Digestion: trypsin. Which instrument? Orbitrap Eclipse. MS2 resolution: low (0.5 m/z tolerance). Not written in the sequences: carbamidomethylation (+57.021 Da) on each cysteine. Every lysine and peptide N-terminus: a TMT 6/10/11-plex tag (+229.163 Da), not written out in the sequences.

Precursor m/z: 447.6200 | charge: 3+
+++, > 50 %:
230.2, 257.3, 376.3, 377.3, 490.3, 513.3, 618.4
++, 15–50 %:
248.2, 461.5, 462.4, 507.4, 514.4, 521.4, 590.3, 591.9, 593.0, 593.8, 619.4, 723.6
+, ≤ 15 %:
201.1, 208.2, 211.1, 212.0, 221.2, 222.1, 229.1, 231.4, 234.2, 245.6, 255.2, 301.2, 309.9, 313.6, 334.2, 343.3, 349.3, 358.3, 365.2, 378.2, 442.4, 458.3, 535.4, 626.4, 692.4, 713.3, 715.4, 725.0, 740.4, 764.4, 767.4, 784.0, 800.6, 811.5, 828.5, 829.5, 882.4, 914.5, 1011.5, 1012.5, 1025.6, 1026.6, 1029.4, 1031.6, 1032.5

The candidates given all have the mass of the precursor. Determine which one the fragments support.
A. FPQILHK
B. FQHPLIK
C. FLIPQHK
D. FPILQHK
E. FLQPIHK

The answer is FLQPIHK, option E. b and y ion matches: 8 for A, 3 for B, 6 for C, 5 for D and 11 for E.

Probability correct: 99%
Matched peaks:
* 257.3 = y2^2+
* 309.9 = b3^2+
* 349.3 = a1 or b4-18^2+
* 358.3 = b4^2+ or y1-18
* 376.3 = y1
* 490.3 = b2
* 513.3 = y2
* 514.4 = y2 13C
* 618.4 = b3
* 619.4 = b3 13C
* 626.4 = y3
* 715.4 = b4
* 723.6 = y4
* 828.5 = b5
* 829.5 = b5 13C